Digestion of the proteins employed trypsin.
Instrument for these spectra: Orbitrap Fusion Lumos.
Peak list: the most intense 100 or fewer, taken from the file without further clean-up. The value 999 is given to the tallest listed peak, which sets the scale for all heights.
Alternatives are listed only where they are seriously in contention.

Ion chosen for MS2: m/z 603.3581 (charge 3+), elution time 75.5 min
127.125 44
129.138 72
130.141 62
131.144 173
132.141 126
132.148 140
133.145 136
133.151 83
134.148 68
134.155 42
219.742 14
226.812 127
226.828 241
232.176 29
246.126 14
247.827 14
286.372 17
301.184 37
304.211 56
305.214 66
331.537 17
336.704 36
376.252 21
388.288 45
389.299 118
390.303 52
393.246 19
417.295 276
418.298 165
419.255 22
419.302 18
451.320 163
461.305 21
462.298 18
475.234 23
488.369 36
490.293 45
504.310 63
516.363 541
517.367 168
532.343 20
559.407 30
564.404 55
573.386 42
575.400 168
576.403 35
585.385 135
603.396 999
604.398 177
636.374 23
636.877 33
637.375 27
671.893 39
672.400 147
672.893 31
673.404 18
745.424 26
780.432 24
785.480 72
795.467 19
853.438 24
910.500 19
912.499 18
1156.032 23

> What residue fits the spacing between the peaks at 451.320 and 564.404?
Between the peaks lies a gap of 113.084, matching leucine or isoleucine (L/I), for which the residue mass is 113.084.

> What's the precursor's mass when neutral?
1807.052 Da, found by subtracting 1.00728 from the m/z and multiplying the difference by 3.

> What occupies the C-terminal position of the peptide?
It is lysine (K).

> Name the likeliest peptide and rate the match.
(+304.21)-AAGPALLDAC(+57.02)LK(+304.21)
Confidence: near certain, 99%

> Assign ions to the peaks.
451.320 = y1; 564.404 = y2; 795.467 = y4; 910.500 = y5; 376.252 = b1; 504.310 = b3; 672.400 = b5; 785.480 = b6; 305.214 = cleaved tag; 127.125 = tag reporter; 129.138 = tag reporter; 130.141 = tag reporter; 131.144 = tag reporter; 132.141 = tag reporter; 132.148 = tag reporter; 133.145 = tag reporter; 133.151 = tag reporter; 134.148 = tag reporter; 134.155 = tag reporter; 673.404 = b5 13C

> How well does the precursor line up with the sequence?
Theoretical m/z = 603.3580, thus error = +0.1 ppm.

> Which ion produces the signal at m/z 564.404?
The ion at m/z 564.404 is y2, corresponding to the last 2 residues (LK), charge 1+.